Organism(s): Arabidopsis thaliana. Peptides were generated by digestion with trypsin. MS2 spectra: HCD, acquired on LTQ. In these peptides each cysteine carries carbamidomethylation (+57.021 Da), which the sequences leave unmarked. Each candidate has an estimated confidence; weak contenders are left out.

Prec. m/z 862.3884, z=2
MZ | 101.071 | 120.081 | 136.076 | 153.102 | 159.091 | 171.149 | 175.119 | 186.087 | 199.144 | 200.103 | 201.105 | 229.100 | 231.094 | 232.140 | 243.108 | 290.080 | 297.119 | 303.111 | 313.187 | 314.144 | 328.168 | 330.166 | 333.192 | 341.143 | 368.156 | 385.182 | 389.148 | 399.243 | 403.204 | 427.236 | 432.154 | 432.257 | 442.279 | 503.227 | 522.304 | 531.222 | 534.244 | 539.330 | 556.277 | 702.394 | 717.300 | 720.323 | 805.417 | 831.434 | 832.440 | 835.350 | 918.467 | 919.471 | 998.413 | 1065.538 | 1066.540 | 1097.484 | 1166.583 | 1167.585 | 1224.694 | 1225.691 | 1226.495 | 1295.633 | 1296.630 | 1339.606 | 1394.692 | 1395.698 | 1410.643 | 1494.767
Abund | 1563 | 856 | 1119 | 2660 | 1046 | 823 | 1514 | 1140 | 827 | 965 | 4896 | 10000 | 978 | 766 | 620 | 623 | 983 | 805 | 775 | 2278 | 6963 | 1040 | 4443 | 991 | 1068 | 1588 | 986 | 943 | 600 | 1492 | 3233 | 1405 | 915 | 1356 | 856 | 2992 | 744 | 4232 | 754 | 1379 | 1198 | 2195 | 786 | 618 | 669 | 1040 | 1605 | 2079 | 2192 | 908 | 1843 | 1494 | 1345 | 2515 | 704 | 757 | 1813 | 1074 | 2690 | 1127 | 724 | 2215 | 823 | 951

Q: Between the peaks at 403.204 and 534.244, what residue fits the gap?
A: The gap comes to 131.040. The residue that fits is methionine (M), residue mass 131.040.

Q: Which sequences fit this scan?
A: ANQALEVYDWMNNR
Certainty: 0.90

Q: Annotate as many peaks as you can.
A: 175.12 y1 | 403.20 y3 | 534.24 y4 | 720.32 y5 | 835.35 y6 | 998.41 y7 | 1097.48 y8 | 1339.61 y10 | 1410.64 y11 | 186.09 b2 | 314.14 b3 | 385.18 b4 | 297.12 b3-NH3 | 368.16 b4-NH3 | 101.07 immonium Q | 136.08 immonium Y | 159.09 immonium W